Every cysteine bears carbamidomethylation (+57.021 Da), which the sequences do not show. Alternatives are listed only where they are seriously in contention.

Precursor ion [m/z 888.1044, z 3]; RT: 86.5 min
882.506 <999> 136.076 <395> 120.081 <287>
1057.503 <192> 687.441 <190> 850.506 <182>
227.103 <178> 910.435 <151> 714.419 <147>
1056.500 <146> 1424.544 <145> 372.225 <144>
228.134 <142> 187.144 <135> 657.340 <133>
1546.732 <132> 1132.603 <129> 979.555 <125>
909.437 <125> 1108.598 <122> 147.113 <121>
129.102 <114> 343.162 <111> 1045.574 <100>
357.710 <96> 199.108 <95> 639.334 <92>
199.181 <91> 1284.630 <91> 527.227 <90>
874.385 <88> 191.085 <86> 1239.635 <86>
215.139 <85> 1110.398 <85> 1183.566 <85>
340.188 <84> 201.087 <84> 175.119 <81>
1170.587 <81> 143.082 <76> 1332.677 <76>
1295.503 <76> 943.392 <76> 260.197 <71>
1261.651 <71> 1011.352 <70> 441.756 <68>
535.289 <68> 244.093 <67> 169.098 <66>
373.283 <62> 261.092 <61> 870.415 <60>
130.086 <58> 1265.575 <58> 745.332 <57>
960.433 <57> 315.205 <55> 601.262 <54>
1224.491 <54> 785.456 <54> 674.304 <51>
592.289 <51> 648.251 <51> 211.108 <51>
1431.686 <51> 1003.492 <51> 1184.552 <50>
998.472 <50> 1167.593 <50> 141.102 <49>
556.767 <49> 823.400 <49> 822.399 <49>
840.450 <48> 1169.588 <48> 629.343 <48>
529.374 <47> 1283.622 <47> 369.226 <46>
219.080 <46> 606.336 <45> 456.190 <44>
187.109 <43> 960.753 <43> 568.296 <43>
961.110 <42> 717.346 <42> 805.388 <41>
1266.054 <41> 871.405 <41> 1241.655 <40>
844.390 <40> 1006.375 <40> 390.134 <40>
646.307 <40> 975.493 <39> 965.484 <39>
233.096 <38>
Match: MGVGLGAAPGPGM(+15.99)AFAESYPAPIETVR
Reliability: probable
Modified residues: oxidation on M13 | Matched intensity: 37% | Backbone bonds with an ion: 11 of 26 | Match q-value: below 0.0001 | Protein's organism: Dicentrarchus labrax | Precursor neutral mass: 2661.291 Da
Interpreted peaks: 175.12 = y(1), 714.42 = y(6), 357.71 = y(6)(2+), 785.46 = y(7), 882.51 = y(8), 441.76 = y(8)(2+), 1045.57 = y(9), 1132.60 = y(10), 1261.65 = y(11), 1332.68 = y(12), 1003.49 = y(19)(2+), 657.34 = b(8), 965.48 = b(12), 1183.57 = b(14), 568.30 = b(7)-H2O, 639.33 = b(8)-H2O, 629.34 = a(8), 228.13 = internal GLG, 340.19 = internal PIE, 456.19 = internal PGPGM(+15.99), 527.23 = internal PGPGM(+15.99)A, 120.08 = F immonium, 136.08 = Y immonium
Another precursor seems to contribute: SMYDDHFDVNAEMEEYGTGVILK, 3+, precursor 888.39. Ions: 147.11 = y(1), 219.08 = b(2), 260.20 = y(2), 373.28 = y(3), 529.37 = y(5), 687.44 = y(7), 850.51 = y(8), 979.56 = y(9), 1011.35 = b(8), 1108.60 = y(10), 1239.64 = y(11), 1295.50 = b(11), 1424.54 = b(12)

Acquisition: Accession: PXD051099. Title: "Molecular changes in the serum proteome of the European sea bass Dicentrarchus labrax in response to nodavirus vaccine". This sample is of Dicentrarchus labrax origin. Experimental condition: material: blood serum. Cleaved with trypsin. What were the spectra measured on? Orbitrap Exploris 480.